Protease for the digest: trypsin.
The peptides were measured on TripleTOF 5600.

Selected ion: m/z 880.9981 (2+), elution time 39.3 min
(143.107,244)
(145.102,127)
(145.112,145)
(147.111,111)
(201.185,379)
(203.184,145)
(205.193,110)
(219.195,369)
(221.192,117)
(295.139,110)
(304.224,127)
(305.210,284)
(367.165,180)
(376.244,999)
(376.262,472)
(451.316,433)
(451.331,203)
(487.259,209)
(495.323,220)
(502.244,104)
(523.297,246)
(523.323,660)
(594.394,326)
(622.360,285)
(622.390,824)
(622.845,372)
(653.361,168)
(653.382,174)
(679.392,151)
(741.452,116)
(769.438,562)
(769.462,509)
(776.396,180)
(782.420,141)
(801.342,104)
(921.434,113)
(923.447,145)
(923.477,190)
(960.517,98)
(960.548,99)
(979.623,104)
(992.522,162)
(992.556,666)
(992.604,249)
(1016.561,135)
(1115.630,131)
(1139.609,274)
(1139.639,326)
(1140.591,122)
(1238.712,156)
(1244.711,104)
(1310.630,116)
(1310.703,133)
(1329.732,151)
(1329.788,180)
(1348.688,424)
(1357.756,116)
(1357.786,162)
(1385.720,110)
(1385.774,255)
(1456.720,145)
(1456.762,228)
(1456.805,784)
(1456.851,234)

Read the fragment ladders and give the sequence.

The precursor is at m/z 880.9981, its charge is 2+, and its neutral mass is 1759.982 Da.

y ladder as read from the C-terminus, with water plus a proton (19.018) as the base:
y1 451.316: +432.298 = K(+304.21)
y3 653.382: +202.066 = tentatively A + M, or D + S, order unknown
y4 782.420: +129.038 = E
y6 992.556: +210.136 = tentatively L/I + P, order unknown
y7 1139.639: +147.083 = F
y8 1238.712: +99.073 = V
y9 1385.774: +147.062 = F
The whole peptide (MH+) lies 375.21 above the last y ion, matching A with the terminal +304.21

In the b series, reading runs from the N-terminus and begins at a proton (1.007):
b1 376.244: +375.237 = A with the terminal +304.21
b2 523.323: +147.079 = F
b3 622.390: +99.067 = V
b4 769.462: +147.072 = F
b ion 1310.703: +541.241 = residues left unassigned
Delta mass, final b ion to full peptide (MH+ minus water): 432.28 = K(+304.21)

Together the steps give [iTRAQ8plex]-AFVF<210.136>E<202.066>K[iTRAQ8plex], with each open stretch written as its mass.

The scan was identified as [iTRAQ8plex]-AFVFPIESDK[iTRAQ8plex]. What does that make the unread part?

210.136: PI, 210.137 by calculation
202.066: SD, 202.059 by calculation
The whole peptide comes to 1759.997 Da, against 1759.982 measured.

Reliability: very strong, 99%
Matched peaks:
mz,ion
376.244,b1
451.316,y1
487.259,internal FPIE
495.323,a2
523.323,b2
594.394,a3
622.390,b3
653.382,y3
769.462,b4
782.420,y4
992.556,y6
1139.639,y7
1238.712,y8
1310.703,b9
1385.774,y9
Likely interfering peptide: [iTRAQ8plex]-RVDLGDGVQLPPGDYSTTPGGTLFSTTPGGTR (4+), giving y8 776.396, b6 960.548, y14 1348.688, b10 1357.786